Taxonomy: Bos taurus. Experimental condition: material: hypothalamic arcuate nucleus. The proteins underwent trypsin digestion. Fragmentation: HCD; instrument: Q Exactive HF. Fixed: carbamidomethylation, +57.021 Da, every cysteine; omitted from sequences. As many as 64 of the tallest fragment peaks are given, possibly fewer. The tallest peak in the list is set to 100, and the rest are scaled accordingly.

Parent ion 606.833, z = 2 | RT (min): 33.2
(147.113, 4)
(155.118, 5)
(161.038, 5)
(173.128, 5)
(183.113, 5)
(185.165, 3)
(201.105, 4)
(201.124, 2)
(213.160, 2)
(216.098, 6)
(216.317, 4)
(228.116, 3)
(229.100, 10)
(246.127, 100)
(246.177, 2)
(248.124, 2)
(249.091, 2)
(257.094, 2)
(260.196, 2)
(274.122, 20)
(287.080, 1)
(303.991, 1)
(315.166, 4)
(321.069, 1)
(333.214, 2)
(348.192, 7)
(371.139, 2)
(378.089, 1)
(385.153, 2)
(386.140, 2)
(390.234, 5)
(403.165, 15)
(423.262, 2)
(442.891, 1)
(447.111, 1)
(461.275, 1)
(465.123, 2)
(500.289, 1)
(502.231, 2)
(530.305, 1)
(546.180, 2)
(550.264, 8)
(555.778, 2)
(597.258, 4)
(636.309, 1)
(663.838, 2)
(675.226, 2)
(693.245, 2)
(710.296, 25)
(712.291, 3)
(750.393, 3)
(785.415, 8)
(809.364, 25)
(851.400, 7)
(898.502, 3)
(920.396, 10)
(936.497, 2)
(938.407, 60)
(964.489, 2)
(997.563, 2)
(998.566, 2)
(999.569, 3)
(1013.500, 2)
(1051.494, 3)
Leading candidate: SQVLPQEGQVK
Estimated confidence: probable, 90%
Also possible: none
Theoretical neutral mass: 1211.6510 Da
Share of listed intensity explained: 7%
Measured neutral mass: 1211.651 Da
Residues the ladder does not order: S1-Q2, P5-Q9
Explained peaks: y7 at 785.415, b2 at 216.098, y1 at 147.113, b3 at 315.166, y8 at 898.502, y2 at 246.177, y9 13C at 998.566, y9 at 997.563
Likely also present: CIEVCCGSVK/2 at m/z 606.26, with b2 at 274.122, y3 at 333.214, y4 at 390.234, b3 at 403.165, b4 at 502.231, y5 at 550.264, y6 at 710.296, y7 at 809.364, y8 at 938.407, y9 at 1051.494